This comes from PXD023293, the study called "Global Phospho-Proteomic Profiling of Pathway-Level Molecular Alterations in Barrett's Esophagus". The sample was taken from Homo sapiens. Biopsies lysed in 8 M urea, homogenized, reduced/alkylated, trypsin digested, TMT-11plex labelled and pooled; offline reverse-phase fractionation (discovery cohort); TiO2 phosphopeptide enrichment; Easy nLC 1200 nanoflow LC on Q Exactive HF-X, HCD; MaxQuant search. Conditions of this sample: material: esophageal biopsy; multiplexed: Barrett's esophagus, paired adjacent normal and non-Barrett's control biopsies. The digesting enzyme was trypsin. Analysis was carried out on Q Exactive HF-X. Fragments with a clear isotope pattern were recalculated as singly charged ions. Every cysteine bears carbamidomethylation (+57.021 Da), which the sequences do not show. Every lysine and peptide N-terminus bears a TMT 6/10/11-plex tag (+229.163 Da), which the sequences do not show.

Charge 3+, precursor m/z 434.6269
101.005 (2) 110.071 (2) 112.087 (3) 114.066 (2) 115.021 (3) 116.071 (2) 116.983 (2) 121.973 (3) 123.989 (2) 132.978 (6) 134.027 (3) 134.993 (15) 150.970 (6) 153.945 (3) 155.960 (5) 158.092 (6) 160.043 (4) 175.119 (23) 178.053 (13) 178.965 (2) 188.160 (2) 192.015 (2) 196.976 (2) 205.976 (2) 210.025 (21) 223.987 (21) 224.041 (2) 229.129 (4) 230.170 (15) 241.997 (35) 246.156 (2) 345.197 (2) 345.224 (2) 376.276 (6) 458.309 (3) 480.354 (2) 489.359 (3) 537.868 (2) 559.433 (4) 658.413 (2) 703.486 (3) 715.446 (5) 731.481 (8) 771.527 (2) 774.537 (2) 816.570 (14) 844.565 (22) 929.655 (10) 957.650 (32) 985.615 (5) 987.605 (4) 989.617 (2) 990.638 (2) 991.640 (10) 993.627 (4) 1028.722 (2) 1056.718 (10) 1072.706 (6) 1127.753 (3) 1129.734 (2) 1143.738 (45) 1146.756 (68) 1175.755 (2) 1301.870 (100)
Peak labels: 112.09 R-NH3 immonium; 158.09 y1-NH3; 175.12 y1; 229.13 y2-NH3; 230.17 cleaved tag; 246.16 y2; 345.22 y3; 458.31 y4; 559.43 a1; 703.49 a3; 715.45 y7; 731.48 b3; 816.57 a4; 844.57 b4; 929.66 a5; 957.65 b5; 1028.72 a6; 1056.72 b6; 1127.75 b7; 1301.87 prec
Proposed peptide: KGSLLVAR
Chance of being right: 0.99
Formula: C53[13C]8H110N14[15N]2O14
Error: -0.6 ppm
Intensity explained: 45%
Backbone bonds with an ion: 6 of 7
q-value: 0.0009
Protein: V-type proton ATPase subunit S1 (ATP6AP1, Q15904)
Organism: Homo sapiens
Neutral mass: 1300.859 Da